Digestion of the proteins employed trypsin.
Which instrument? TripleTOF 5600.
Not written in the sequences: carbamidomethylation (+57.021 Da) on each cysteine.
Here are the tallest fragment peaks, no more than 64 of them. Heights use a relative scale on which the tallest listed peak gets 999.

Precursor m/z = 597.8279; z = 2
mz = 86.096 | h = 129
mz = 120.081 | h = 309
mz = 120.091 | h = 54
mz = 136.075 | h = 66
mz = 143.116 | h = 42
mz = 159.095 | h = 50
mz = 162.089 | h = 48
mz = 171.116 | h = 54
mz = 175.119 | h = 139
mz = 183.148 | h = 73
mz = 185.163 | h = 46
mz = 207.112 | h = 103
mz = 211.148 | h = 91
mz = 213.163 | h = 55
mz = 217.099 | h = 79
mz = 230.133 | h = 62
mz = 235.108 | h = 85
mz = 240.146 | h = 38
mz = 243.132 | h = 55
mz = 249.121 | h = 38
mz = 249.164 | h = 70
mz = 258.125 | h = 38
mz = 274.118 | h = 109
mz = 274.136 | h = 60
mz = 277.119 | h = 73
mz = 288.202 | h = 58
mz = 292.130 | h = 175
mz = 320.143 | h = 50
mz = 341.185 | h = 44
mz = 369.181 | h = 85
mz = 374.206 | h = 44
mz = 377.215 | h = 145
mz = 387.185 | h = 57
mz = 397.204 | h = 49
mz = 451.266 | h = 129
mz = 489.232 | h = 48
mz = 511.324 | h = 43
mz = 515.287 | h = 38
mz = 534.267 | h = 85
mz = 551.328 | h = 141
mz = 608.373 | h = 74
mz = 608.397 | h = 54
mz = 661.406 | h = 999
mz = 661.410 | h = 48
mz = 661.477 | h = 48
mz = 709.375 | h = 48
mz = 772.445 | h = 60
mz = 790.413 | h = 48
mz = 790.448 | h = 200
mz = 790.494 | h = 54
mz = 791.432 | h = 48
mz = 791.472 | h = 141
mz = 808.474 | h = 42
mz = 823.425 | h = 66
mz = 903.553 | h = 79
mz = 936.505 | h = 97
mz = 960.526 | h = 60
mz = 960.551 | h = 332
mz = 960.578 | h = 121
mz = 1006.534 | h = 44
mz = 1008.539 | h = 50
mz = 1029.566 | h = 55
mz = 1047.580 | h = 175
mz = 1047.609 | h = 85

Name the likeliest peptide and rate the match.
FSGLEPIYIR
Confidence in the match: 99%

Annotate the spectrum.
ion	m/z
imm. L/I	86.096
imm. F	120.081
imm. Y	136.075
y1	175.119
a2	207.112
b2-H2O	217.099
b2	235.108
internal LE	243.132
b3-H2O	274.118
y2	288.202
b3	292.130
internal PIY	374.206
internal SGLE	387.185
y3	451.266
y9-H2O^2+	515.287
y5	661.406
y6-H2O	772.445
y6	790.448
y8	960.551
y9-H2O	1029.566
y9	1047.580